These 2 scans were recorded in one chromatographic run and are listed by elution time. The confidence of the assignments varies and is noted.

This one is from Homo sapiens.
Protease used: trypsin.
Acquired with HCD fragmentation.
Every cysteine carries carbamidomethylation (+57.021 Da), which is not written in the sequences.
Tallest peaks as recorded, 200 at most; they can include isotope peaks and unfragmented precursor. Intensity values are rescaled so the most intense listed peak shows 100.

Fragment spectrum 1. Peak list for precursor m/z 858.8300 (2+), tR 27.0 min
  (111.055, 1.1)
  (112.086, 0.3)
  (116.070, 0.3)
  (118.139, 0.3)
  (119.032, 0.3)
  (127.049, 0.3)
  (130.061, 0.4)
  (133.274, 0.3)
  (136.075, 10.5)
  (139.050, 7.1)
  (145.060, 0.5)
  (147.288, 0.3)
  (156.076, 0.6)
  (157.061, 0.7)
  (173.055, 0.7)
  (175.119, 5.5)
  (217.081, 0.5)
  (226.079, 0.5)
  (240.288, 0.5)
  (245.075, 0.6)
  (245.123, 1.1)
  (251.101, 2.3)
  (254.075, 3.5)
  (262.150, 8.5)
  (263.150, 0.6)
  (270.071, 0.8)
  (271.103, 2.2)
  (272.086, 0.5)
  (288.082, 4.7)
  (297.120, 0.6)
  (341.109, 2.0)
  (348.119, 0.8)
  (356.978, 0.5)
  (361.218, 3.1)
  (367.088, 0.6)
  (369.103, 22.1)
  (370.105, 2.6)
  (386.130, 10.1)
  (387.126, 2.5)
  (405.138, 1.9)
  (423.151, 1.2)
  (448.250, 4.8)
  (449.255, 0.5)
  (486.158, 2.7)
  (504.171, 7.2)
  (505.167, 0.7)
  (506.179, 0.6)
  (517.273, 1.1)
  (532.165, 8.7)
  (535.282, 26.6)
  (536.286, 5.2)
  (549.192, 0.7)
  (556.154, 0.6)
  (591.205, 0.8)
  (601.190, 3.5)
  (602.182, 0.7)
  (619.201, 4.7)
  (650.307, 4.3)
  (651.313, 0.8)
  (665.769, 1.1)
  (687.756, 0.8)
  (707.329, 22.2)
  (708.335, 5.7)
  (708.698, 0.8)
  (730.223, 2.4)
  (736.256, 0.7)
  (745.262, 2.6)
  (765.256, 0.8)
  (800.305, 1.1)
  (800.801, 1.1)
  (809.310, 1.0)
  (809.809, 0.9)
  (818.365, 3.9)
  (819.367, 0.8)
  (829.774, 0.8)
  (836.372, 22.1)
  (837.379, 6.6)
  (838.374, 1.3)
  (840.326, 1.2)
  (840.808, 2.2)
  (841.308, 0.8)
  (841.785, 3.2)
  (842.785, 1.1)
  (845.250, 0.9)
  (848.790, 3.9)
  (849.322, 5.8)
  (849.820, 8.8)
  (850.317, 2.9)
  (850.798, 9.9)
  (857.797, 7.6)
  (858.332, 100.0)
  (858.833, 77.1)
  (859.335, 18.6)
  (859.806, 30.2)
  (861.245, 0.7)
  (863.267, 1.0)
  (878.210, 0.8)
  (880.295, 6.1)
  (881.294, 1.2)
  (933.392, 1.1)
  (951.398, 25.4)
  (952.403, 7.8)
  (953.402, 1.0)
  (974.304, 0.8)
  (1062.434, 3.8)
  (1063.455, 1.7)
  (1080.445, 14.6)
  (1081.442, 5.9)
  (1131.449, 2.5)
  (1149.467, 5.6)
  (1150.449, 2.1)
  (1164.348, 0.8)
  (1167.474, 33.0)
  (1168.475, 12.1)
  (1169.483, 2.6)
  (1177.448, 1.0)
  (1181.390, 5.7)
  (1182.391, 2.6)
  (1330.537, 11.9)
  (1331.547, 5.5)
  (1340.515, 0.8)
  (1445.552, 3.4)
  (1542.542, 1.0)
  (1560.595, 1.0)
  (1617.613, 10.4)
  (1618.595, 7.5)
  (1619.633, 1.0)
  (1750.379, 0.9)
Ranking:
* (ac)-GGDDYSEDEGDSSVSR (90%)
Modifications: acetylation on the N-terminus
Formula: C66H97N19O35
Explained intensity: 51%
Peak identities:
1167.474	y11+
535.282	y5+
951.398	y9+
707.329	y7+
836.372	y8+
369.103	b4-H2O+
1080.445	y10+
1168.475	y11+ isotope
1330.537	y12+
136.075	imm. Y
1617.613	y15+
849.820	precursor-H2O++
532.165	b5-H2O+
262.150	y2+
952.403	y9+ isotope
139.050	b2-H2O+
837.379	y8+ isotope
1081.442	y10+ isotope
708.335	y7+ isotope
1149.467	y11-H2O+
175.119	y1+
1331.547	y12+ isotope
536.286	y5+ isotope
448.250	y4+
619.201	b6-H2O+
288.082	internal-GDD
650.307	y6+
818.365	y8-H2O+
1062.434	y10-H2O+
254.075	b3-H2O+
1445.552	y13+
361.218	y3+
850.317	precursor-H2O++ isotope
1169.483	y11+ 2nd isotope
370.105	b4-H2O+ isotope
251.101	internal-YS
1150.449	y11-NH3+
800.801	y15-H2O++ isotope
665.769	y12++
800.305	y15-H2O++
517.273	y5-H2O+
245.123	y2-NH3+
933.392	y9-H2O+
863.267	b8-H2O+
1542.542	b15+
809.310	y15++
953.402	y9+ 2nd isotope
1560.595	y14+
809.809	y15++ isotope
819.367	y8-H2O+ isotope
651.313	y6+ isotope
1164.348	b11-H2O+
157.061	b2+
173.055	internal-GD
263.150	y2+ isotope
245.075	internal-ED
449.255	y4+ isotope
272.086	b3+
145.060	internal-GD-CO
217.081	internal-SE
112.086	imm. R-NH3

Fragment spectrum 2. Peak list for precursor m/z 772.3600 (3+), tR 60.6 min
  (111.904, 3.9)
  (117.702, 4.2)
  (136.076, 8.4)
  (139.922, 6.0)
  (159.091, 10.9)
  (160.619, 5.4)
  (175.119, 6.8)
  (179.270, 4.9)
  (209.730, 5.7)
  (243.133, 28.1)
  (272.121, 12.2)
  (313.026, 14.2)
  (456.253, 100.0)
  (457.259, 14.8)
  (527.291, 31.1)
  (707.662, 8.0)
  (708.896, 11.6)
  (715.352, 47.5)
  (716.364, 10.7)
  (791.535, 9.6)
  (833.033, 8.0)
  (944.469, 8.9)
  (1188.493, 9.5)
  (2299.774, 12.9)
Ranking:
* EAALANQEVWEETQGMAPPSR at M+1 (70%)
* EAALAN(deam)QEVWEETQGMAPPSR (10%)
* EAALANQ(deam)EVWEETQGMAPPSR (5%)
Peak identities (top candidate):
456.253	b5+
715.352	y7+
527.291	y5+
457.259	b5+ isotope
272.121	b3+
159.091	imm. W
944.469	y9+
175.119	y1+